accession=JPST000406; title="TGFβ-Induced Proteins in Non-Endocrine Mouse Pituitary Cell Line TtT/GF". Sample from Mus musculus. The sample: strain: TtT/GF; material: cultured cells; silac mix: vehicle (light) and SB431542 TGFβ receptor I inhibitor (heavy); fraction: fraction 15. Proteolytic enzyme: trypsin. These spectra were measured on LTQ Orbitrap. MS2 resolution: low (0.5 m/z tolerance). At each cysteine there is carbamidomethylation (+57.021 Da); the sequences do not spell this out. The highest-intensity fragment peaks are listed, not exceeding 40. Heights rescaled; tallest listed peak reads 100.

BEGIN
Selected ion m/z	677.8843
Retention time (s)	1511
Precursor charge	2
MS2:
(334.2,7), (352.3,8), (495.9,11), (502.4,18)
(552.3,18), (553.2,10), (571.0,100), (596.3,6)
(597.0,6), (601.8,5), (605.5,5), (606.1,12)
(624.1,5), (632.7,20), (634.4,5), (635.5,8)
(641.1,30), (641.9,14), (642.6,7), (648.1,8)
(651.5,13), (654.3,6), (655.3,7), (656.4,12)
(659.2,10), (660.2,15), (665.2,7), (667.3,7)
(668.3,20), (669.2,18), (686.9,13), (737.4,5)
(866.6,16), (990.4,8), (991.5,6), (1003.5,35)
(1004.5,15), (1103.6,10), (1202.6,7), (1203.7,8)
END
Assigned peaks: 334.2: b3-H2O; 352.3: b3; 495.9: b8^2+; 502.4: y8^2+; 552.3: b9^2+; 571.0: y9^2+; 737.4: y6; 866.6: y7; 990.4: b8; 1003.5: y8; 1004.5: y8 13C; 1103.6: b9; 1202.6: b10
Proposed peptide: TLHHECVILVK[Label:13C(6)] (almost certain)
Theoretical neutral mass: 1353.7534 Da
Precursor error: +0.5 ppm
Explained intensity: 48%
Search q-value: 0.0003
Organism: Mus musculus
Precursor neutral mass: 1353.754 Da
Order taken from the database: T1-L2, C6-I8